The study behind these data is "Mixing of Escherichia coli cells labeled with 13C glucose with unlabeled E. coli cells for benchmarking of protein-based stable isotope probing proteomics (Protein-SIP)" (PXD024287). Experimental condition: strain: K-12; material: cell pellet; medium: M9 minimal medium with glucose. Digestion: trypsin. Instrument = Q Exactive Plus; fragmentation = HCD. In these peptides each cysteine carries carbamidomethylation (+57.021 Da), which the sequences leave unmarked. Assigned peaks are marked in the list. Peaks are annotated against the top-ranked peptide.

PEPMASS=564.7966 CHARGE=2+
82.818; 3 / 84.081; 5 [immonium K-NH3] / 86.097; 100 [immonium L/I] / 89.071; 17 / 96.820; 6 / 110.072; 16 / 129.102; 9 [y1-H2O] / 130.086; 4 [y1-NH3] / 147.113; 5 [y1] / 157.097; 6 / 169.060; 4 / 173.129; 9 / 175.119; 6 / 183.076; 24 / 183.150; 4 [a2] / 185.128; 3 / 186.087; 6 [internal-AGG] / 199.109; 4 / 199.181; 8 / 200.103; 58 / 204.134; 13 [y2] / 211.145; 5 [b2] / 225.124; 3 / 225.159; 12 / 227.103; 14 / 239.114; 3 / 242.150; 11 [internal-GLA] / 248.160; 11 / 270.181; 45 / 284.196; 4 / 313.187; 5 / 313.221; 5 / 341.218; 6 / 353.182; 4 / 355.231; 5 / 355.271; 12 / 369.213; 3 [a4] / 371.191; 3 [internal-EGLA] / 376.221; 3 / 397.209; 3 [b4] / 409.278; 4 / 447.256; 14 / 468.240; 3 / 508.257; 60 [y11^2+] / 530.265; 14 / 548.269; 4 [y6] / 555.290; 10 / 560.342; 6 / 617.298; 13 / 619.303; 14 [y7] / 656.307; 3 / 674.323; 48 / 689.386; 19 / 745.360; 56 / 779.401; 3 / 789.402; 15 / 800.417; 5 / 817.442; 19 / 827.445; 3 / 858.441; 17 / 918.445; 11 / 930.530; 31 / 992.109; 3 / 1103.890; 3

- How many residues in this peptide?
  The peptide has 12 residues.

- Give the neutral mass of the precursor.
  Mass (neutral) 1127.579 Da, computed as (m/z − 1.00728) × 2.

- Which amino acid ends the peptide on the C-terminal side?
  Lysine [K].

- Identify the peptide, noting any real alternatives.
  1. IPEGLAGGTEGK, high, 99%
Probable co-eluting peptide: AQLQEIAQTK/2 at m/z 565.32, with 200.103 [b2] | 248.160 [y2] | 313.187 [b3] | 376.221 [y3] | 447.256 [y4] | 560.342 [y5] | 689.386 [y6] | 817.442 [y7] | 930.530 [y8]